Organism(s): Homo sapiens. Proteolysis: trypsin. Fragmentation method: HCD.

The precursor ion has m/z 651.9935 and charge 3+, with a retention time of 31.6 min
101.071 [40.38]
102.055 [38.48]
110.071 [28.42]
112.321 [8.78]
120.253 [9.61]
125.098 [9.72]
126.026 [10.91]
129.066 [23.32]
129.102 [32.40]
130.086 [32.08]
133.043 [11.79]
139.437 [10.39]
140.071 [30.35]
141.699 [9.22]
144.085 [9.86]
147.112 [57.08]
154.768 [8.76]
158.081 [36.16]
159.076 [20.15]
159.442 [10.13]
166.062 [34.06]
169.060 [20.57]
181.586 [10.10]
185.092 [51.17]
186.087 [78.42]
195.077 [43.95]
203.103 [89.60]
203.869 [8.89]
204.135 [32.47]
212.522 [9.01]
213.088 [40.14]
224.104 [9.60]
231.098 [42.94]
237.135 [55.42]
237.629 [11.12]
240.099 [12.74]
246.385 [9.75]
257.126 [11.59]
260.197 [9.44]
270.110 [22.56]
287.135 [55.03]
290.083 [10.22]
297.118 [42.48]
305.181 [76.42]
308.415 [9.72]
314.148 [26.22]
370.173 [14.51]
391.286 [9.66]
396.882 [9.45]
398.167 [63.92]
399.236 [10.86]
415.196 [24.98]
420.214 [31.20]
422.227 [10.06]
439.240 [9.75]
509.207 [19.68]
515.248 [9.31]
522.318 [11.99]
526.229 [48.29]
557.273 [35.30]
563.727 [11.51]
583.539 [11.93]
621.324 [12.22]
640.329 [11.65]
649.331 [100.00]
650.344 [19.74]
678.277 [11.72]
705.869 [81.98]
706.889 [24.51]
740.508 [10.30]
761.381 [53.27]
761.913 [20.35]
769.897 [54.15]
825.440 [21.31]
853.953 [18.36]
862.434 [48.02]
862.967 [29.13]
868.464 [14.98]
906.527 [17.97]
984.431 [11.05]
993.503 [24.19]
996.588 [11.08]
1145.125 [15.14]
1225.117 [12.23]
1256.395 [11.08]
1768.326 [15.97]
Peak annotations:
101.071 imm. Q
102.055 a1
110.071 imm. H
129.102 y1-H2O
130.086 y1-NH3
147.112 y1
159.076 int. TG
186.087 int. GQ
203.103 a2
204.135 y2
213.088 b2-H2O
231.098 b2
257.126 int. QQ
270.110 b3-H2O
287.135 int. TGQ
305.181 y3
314.148 int. GQQ
398.167 b4-H2O
415.196 int. TGQQ
420.214 y4
526.229 b5-H2O
557.273 y5
640.329 y12-H2O++
649.331 y12++
705.869 y13++
761.381 y14-NH3++
769.897 y14++
862.434 y16++
Leading candidate: ETGQQIGDEVRALHDTGK
Probability: 99%
Formula: C80H132N26O31; Theoretical neutral mass: 1952.9552 Da; Precursor mass error: +1.8 ppm; Explained intensity: 57%; Backbone bonds with an ion: 9 of 17; From protein: Egl nine homolog 1 (EGLN1, Q9GZT9); Precursor neutral mass: 1952.959 Da; Order taken from the database: E1-T2, G3-Q4, G7-L13